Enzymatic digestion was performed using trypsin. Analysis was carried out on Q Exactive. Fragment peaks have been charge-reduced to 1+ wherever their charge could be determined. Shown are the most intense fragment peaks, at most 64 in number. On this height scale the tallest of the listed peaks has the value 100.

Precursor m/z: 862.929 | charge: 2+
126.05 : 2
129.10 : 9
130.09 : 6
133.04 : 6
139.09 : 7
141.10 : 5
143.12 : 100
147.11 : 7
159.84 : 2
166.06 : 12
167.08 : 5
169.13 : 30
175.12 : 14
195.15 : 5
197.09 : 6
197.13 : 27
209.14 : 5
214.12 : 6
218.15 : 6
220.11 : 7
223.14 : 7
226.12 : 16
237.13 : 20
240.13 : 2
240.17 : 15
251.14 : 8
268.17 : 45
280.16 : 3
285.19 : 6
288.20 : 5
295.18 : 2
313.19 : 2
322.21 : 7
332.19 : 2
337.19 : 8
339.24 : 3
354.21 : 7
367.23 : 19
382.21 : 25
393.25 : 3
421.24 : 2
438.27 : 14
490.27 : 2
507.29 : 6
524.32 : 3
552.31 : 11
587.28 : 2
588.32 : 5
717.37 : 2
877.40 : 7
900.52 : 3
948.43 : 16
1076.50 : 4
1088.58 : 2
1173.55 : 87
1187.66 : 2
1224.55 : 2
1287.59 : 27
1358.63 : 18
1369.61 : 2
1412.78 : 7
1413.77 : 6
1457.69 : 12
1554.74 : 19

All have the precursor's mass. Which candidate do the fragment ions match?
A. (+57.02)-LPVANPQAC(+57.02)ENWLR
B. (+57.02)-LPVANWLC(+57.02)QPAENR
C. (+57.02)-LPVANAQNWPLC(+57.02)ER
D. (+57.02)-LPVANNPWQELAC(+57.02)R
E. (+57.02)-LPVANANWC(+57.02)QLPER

(+57.02)-LPVANPQAC(+57.02)ENWLR, labeled A. How many b and y ions match? 17 for A, 11 for B, 11 for C, 11 for D and 11 for E.

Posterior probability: 85%
Annotated peaks: 133.04 (C(cam) immonium); 143.12 (a1); 169.13 (internal PV-CO); 175.12 (y1); 197.13 (internal PV); 226.12 (internal PQ); 240.17 (a2); 268.17 (b2); 288.20 (y2); 339.24 (a3); 367.23 (b3); 382.21 (internal PVAN); 438.27 (b4); 524.32 (a5); 552.31 (b5); 587.28 (y9²⁺); 588.32 (y4); 717.37 (y5); 877.40 (y6); 948.43 (y7); 1076.50 (y8); 1173.55 (y9); 1287.59 (y10); 1358.63 (y11); 1457.69 (y12); 1554.74 (y13)